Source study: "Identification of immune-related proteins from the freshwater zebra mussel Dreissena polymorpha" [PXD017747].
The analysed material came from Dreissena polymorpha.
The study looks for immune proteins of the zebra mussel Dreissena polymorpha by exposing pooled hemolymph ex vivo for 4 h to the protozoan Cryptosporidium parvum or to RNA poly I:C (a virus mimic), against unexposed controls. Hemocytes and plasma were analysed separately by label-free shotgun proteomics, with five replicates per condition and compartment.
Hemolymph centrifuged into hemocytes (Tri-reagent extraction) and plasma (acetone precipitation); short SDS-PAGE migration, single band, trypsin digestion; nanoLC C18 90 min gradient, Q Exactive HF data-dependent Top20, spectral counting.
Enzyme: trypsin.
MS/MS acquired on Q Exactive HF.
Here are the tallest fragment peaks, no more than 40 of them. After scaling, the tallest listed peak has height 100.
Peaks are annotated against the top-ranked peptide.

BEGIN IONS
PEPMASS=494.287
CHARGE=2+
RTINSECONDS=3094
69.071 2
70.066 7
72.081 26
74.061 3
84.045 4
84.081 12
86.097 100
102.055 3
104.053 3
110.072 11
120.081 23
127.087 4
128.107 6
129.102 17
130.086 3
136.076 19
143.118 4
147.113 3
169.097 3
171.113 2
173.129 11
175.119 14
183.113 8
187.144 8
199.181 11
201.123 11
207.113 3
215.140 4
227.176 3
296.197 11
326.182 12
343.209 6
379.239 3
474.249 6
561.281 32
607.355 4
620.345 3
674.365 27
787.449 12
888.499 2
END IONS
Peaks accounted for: imm P (70.066), imm V (72.081), imm T (74.061), imm L/I (86.097), imm M (104.053), internal-PA (169.097), a2 (173.129), y1 (175.119), b2-H2O (183.113), internal-TI-CO (187.144), internal-II-CO (199.181), b2 (201.123), internal-TI (215.140), internal-II (227.176), b3-H2O (296.197), y3-NH3 (326.182), y3 (343.209), y4 (474.249), y5 (561.281), y6 (674.365), y7 (787.449), y8 (888.499)
Candidate sequences:
#1 VTIISMPAR [high, 99%]
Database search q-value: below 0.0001
Protein: Eukaryotic translation initiation factor 3 subunit B (DPMN_035275, A0A9D4M701)
Observed mass: 986.559 Da
Order not fixed by the main ion series: P7-A8